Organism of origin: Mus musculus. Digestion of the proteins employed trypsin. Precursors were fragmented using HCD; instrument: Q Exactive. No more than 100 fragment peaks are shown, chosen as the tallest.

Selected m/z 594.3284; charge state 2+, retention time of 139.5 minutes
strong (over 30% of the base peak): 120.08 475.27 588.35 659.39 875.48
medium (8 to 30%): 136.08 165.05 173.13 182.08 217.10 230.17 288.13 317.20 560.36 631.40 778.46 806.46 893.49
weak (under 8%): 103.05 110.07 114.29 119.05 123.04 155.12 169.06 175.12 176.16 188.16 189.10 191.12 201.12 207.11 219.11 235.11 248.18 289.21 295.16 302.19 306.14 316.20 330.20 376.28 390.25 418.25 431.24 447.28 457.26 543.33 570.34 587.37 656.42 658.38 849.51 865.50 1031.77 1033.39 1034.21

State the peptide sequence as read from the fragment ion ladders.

The precursor, m/z 594.3284 with charge state 2+, has neutral mass 1186.642 Da.

The b-ion series, read from the N-terminus, with a start of 1.007 (one proton):
b1 317.20: +316.19 = S with the terminal +229.16
b2 418.25: +101.05 = T
b3 475.27: +57.02 = G
b4 588.35: +113.08 = L/I
b5 659.39: +71.04 = A
b6 806.46: +147.07 = F
b7 893.49: +87.03 = S
The last b ion falls 276.15 short of MH+ minus water, which corresponds to a gap, perhaps L/I + Y

From these steps alone: (tmt)-STGLAFS[276.15]. Any L could be I.

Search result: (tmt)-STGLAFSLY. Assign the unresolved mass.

The gap of 276.15 is LY, calculated 276.147.
Calculated mass 1186.644 Da; observed 1186.642 Da.

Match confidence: very high, 99%
Assigned peaks: 659.39 is b5 | 120.08 is imm(F) | 588.35 is b4 | 475.27 is b3 | 875.48 is b7-18 | 136.08 is imm(Y) | 173.13 is int SL-28 | 560.36 is a4 | 806.46 is b6 | 217.10 is int FS-18 | 182.08 is y1 | 288.13 is int AFS-18 | 230.17 is tag ion | 893.49 is b7 | 631.40 is a5 | 778.46 is a6 | 317.20 is b1 | 418.25 is b2 | 295.16 is y2 | 201.12 is int SL | 865.50 is a7 | 235.11 is int FS | 191.12 is int AF-28 | 207.11 is int FS-28 | 390.25 is a2 | 289.21 is a1 | 447.28 is a3 | 570.34 is b4-18 | 306.14 is int AFS | 219.11 is int AF | 457.26 is b3-18